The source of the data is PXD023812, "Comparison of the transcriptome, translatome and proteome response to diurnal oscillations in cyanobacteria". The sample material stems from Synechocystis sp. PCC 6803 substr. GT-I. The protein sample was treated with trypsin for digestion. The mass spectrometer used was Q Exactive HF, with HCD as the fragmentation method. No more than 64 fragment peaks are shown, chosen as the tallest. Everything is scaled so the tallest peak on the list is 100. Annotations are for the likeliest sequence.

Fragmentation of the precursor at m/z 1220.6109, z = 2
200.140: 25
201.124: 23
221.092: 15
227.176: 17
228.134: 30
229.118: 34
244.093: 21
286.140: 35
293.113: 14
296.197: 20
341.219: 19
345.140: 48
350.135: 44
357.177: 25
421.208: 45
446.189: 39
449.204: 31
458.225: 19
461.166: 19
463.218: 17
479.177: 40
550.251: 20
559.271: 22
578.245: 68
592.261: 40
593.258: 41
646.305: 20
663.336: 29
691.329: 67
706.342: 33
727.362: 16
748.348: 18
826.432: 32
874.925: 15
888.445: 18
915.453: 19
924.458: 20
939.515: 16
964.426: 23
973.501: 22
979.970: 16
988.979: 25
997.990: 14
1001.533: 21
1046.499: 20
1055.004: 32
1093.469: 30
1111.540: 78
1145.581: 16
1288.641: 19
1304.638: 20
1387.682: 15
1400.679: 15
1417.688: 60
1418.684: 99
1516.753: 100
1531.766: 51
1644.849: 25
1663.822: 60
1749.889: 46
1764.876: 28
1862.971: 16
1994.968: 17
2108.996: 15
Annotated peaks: int(NI-CO) 200.140 | a2 201.124 | int(GY) 221.092 | int(IL) 227.176 | int(NI) 228.134 | b2 229.118 | int(EN) 244.093 | b3 286.140 | int(YE) 293.113 | int(PVV) 296.197 | int(NIL) 341.219 | int(TEN) 345.140 | int(EGY) 350.135 | int(ENI) 357.177 | a4 421.208 | int(TTEN) 446.189 | b4 449.204 | int(TENI) 458.225 | int(GYEI) 463.218 | int(EGYE) 479.177 | a5 550.251 | b5 578.245 | a6 663.336 | b6 691.329 | b7 748.348 | y8 924.458 | b9 964.426 | b18-H2O²⁺ 988.979 | b18²⁺ 997.990 | b19-NH3²⁺ 1046.499 | b19²⁺ 1055.004 | b10 1093.469 | b20²⁺ 1111.540 | b13 1417.688 | b13 M+1 1418.684 | b14 1516.753 | b15 1663.822 | y16 1749.889 | b16 1764.876 | y17 1862.971 | b18 1994.968 | b19 2108.996
Putative IDs: {"VEGYEIGSEEKPVVFTTENILS": "secure, 99%"}
Calculated mass: 2439.2057 Da | Matched intensity: 74% | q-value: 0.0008 | Species: Synechocystis sp. | Precursor neutral mass: 2439.207 Da | Termini: one end was not made by the enzyme